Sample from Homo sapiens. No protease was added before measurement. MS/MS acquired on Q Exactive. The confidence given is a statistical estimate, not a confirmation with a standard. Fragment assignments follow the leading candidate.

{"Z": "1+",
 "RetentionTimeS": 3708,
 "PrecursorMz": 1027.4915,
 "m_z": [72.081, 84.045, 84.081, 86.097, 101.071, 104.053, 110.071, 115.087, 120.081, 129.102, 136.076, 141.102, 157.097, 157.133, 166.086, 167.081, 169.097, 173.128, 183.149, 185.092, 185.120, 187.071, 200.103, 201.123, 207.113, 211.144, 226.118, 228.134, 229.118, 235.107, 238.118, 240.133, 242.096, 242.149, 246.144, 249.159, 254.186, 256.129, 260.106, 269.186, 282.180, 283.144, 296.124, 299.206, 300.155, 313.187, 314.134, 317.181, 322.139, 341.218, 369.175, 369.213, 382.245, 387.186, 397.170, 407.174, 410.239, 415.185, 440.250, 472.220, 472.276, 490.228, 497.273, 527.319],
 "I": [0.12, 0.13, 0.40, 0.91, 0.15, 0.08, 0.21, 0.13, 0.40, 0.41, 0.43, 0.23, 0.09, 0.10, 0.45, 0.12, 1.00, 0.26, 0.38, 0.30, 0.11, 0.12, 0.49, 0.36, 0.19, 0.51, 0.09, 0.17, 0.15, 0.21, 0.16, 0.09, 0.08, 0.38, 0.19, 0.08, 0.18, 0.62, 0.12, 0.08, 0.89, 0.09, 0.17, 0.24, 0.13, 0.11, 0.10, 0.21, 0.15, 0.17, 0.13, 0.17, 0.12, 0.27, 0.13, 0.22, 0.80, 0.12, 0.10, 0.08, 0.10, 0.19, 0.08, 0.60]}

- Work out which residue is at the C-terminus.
  F, that is, phenylalanine.

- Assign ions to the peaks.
  166.086 y1+ +F
235.107 b2+ +AY
322.139 b3+ +S
490.228 b5+ +PA
407.174 y3-H2O+
472.220 b5-H2O+
207.113 a2+
84.045 imm. Q-NH3
86.097 imm. L/I
101.071 imm. Q
104.053 imm. M
120.081 imm. F
136.076 imm. Y

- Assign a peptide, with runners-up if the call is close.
  1. AYSPAIQMF (confident)

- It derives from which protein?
  UDP-glucose:glycoprotein glucosyltransferase 2 (UGGT2, Q9NYU1), residues 114 to 122.

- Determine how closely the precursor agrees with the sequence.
  With a calculated m/z of 1027.4917, the error comes to -0.2 ppm.

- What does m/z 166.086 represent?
  Assignment for m/z 166.086: y1+, i.e. the last residue (F), charge 1+.

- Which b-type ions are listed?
  b2, b3 and b5.